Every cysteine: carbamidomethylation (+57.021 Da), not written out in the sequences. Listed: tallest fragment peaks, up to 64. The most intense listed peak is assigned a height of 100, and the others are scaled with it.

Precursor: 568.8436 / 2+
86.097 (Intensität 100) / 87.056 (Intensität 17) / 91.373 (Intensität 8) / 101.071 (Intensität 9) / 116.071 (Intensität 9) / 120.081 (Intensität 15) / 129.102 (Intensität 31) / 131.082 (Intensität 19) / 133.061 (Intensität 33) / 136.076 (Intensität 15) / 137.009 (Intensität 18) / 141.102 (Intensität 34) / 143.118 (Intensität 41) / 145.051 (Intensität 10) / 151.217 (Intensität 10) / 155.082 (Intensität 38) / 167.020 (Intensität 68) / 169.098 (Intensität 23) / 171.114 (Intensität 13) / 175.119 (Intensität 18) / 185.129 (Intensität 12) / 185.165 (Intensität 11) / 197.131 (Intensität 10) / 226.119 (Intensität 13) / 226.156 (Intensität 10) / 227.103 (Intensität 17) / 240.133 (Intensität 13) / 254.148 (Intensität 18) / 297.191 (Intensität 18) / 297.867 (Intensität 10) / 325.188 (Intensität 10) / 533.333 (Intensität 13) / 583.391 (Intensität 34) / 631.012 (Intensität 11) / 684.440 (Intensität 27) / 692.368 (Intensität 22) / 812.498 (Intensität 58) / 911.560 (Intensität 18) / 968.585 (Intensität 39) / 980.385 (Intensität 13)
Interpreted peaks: 175.119 is y1+ +R; 583.391 is y5+; 684.440 is y6+ +T; 812.498 is y7+ +Q; 911.560 is y8+ +V; 968.585 is y9+ +G; 533.333 is y10++ +P; 169.098 is b2+ +AP; 226.119 is b3+ +G; 325.188 is b4+ +V; 141.102 is a2+; 297.191 is a4+; 155.082 is int(PG); 197.131 is int(PV); 254.148 is int(PGV); 86.097 is Imm-L/I; 101.071 is Imm-Q
Top candidate: APGVQTPVIVR (99%)
Matched intensity: 53%
Bond coverage: 7 of 10
Stretches of unproven order: P7-V10

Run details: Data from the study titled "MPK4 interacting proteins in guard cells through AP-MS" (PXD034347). Organism: Arabidopsis thaliana. Recorded for this sample: treatment: bait: anti-FLAG immunoprecipitation; extract: anti-FLAG immunoprecipitate. Enzyme: trypsin. The measurements used Q Exactive as the mass spectrometer and HCD for fragmentation.